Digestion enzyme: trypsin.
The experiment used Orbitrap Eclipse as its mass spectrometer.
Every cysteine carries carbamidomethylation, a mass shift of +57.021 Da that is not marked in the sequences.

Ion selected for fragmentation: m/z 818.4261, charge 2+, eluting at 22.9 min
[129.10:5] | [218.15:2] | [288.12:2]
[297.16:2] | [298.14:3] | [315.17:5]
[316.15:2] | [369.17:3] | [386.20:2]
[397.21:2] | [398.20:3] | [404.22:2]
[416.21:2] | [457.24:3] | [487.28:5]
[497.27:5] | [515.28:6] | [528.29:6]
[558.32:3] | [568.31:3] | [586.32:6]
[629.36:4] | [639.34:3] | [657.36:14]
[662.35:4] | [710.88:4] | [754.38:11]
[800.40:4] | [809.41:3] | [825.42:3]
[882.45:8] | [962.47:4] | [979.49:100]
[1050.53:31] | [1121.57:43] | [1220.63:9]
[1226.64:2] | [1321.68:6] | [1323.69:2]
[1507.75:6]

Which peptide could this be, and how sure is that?
KGETVAAPGAPEAGAGPR
Confidence: confident

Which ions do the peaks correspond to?
528.29 y6 | 754.38 y8 | 825.42 y9 | 882.45 y10 | 979.49 y11 | 1050.53 y12 | 1121.57 y13 | 1220.63 y14 | 1321.68 y15 | 1507.75 y17 | 315.17 b3 | 416.21 b4 | 515.28 b5 | 586.32 b6 | 657.36 b7 | 962.47 y11-NH3 | 297.16 b3-H2O | 298.14 b3-NH3 | 398.20 b4-H2O | 497.27 b5-H2O | 568.31 b6-H2O | 639.34 b7-H2O | 397.21 b9-H2O²⁺ | 487.28 a5 | 629.36 a7 | 809.41 precursor-H2O²⁺ | 288.12 internal-GET | 369.17 internal-APEA

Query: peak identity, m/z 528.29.
The signal at m/z 528.29 corresponds to y6, namely the last 6 residues (AGAGPR), charge 1+.

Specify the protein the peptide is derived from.
Uncharacterized protein (TGME49_313270, S8G2W7), residues 1873 to 1890.